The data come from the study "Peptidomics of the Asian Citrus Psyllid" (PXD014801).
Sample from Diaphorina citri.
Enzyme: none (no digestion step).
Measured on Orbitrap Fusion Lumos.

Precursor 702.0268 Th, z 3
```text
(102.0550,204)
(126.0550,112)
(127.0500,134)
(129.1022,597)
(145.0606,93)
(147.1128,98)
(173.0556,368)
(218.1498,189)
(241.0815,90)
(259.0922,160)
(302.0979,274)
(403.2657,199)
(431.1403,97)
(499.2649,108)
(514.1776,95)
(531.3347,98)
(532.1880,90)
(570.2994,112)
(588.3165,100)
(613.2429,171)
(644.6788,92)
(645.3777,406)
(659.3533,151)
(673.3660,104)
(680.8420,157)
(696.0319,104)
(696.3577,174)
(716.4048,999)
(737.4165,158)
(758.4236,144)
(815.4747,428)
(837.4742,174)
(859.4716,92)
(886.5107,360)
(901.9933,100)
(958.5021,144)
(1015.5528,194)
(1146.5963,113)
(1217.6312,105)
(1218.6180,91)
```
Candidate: GDEETVKKAMEAVANQGKAK 0.99
Modifications: none; Calculated mass: 2103.0630 Da; Share of listed intensity explained: 75%; Cleavages seen: 15 of 19; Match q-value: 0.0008; Protein match: phosphoglycerate mutase (2,3-diphosphoglycerate-dependent) (LOC113467714, A0A3Q0IUE3); Protein positions: 83-102
Fragment annotation: 147.1128 = y1 | 218.1498 = y2 | 403.2657 = y4 | 716.4048 = y7 | 815.4747 = y8 | 886.5107 = y9 | 1015.5528 = y10 | 1146.5963 = y11 | 1217.6312 = y12 | 673.3660 = y13 2+ | 737.4165 = y14 2+ | 837.4742 = y16 2+ | 901.9933 = y17 2+ | 644.6788 = y18 3+ | 173.0556 = b2 | 302.0979 = b3 | 431.1403 = b4 | 532.1880 = b5 | 129.1022 = y1-H2O | 514.1776 = b5-H2O | 613.2429 = b6-H2O | 145.0606 = a2 | 696.3577 = prec-NH3 3+ | 241.0815 = int. EE-H2O | 259.0922 = int. EE | 102.0550 = immonium E